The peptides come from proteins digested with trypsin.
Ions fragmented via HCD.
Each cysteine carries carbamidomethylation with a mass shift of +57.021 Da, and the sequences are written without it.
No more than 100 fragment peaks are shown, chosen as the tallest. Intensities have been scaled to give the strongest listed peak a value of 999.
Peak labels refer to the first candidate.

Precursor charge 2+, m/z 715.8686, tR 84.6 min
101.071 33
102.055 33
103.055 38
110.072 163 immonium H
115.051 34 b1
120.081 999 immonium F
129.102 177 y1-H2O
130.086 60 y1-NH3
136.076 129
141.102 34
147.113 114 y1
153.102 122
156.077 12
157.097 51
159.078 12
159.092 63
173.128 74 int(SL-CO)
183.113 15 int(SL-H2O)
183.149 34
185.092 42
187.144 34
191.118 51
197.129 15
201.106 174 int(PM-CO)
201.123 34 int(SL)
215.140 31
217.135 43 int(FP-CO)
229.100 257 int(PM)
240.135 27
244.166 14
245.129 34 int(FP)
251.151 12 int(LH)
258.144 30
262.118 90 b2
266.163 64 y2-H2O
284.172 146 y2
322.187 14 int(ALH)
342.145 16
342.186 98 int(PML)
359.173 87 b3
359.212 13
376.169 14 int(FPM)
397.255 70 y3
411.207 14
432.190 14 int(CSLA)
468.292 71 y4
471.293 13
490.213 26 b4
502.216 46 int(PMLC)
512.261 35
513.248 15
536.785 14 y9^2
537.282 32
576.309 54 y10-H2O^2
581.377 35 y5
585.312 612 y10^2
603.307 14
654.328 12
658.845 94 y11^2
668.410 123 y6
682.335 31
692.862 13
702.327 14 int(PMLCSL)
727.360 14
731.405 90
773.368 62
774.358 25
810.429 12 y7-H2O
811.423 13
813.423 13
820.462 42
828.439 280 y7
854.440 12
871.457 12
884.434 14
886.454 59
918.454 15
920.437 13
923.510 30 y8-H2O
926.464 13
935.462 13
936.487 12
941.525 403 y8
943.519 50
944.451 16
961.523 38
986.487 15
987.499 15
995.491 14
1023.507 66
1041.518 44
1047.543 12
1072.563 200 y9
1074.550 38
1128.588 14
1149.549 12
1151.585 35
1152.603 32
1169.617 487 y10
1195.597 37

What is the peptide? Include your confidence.
[Carbamyl]-AFPMLCSLALHK (very strong)

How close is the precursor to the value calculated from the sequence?
m/z calculated: 715.8678. Resulting error: +1.1 ppm.

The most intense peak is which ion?
The peak at m/z 120.081 is immonium F: the immonium ion of phenylalanine.